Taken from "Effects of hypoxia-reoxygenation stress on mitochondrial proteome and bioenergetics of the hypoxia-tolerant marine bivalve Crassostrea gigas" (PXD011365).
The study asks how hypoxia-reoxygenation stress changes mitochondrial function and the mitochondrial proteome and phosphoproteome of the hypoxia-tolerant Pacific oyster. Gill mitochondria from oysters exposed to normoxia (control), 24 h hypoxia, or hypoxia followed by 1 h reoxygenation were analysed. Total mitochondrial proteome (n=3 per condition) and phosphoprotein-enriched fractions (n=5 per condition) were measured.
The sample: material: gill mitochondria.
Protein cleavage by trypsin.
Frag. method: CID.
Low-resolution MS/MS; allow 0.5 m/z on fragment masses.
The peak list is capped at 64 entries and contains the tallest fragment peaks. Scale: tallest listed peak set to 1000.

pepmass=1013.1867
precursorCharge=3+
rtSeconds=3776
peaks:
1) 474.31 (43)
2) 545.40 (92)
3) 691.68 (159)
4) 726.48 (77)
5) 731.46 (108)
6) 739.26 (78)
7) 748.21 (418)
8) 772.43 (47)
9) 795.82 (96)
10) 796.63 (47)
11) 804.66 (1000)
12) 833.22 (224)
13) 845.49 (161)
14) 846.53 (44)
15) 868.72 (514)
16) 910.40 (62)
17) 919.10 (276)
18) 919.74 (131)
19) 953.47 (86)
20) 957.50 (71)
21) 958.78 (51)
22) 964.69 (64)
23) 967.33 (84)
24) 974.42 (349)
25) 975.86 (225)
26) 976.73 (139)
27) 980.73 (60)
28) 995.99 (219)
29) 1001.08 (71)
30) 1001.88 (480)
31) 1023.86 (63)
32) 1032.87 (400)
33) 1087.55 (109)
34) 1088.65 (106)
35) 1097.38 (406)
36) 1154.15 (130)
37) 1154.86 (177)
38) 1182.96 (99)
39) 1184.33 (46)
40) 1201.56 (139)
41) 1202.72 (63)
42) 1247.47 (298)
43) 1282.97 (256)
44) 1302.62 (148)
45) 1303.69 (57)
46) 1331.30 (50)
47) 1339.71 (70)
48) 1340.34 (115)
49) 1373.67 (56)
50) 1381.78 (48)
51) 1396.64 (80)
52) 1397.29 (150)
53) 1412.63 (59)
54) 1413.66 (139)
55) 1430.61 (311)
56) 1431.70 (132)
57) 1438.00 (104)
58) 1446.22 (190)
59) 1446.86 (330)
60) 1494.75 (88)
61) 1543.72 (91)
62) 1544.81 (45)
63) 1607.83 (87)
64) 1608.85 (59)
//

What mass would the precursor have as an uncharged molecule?
Applying (m/z − 1.00728) × 3 yields 3036.538 Da.

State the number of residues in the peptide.
28 residues in total.

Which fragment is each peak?
474.31 -> y4; 545.40 -> y5; 691.68 -> b12(2+); 726.48 -> b6; 731.46 -> y7; 748.21 -> b13(2+); 772.43 -> y15(2+); 804.66 -> b14(2+); 833.22 -> b15(2+); 845.49 -> y8; 846.53 -> y8 isotope; 868.72 -> b16(2+); 919.10 -> b17(2+); 953.47 -> b8; 957.50 -> y9-17; 974.42 -> y9; 975.86 -> b18(2+); 1032.87 -> b19(2+); 1087.55 -> y10; 1097.38 -> b20(2+); 1154.15 -> b21(2+); 1182.96 -> b22(2+); 1201.56 -> y11; 1202.72 -> y11 isotope; 1247.47 -> b23(2+); 1282.97 -> b24(2+); 1302.62 -> y12; 1303.69 -> y12 isotope; 1373.67 -> y13; 1381.78 -> b12; 1396.64 -> b26(2+); 1412.63 -> y14-18; 1413.66 -> y14-17; 1430.61 -> y14; 1431.70 -> y14 isotope; 1446.22 -> b27(2+) or y27(2+); 1494.75 -> b13; 1543.72 -> y15; 1544.81 -> y15 isotope; 1607.83 -> b14; 1608.85 -> b14 isotope

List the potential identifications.
FRGHLDNISNNLLIGATNIENGEANNVK, 0.99